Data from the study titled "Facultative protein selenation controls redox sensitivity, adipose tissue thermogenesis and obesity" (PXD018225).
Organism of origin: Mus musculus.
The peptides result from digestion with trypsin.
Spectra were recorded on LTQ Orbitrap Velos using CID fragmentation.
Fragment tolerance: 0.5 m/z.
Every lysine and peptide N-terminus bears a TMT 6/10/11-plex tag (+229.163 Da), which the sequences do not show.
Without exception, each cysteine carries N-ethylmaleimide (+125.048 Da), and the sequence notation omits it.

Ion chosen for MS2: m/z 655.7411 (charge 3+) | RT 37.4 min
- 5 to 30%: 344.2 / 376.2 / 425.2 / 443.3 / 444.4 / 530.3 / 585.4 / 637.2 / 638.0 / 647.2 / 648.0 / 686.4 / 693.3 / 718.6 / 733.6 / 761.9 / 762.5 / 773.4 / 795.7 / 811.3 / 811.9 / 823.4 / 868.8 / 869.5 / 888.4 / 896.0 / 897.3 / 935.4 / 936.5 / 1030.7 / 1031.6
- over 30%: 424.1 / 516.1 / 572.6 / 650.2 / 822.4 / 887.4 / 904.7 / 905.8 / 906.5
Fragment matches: b1 (344.2), y1 (376.2), y3^2 (424.1), b2 (443.3), y5^2 (516.1), b3 (530.3), y6^2 (572.6), y7^2 (637.2), b4 (693.3), y8^2 (718.6), y2 (733.6), y9^2 (761.9), b10^2 (795.7), y10^2 (811.9), b5 (822.4), b5 M+1 (823.4), b6 (935.4), b6 M+1 (936.5), y5 (1030.7)
Best hit: NVSYEIPSLKK - 0.99
PTMs: only the fixed ones | Formula: C82[13C]12H156N17[15N]3O24 | Monoisotopic mass: 1964.1915 Da | Explained intensity: 45% | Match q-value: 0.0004 | Protein's organism: Mus musculus | Measured neutral mass: 1964.201 Da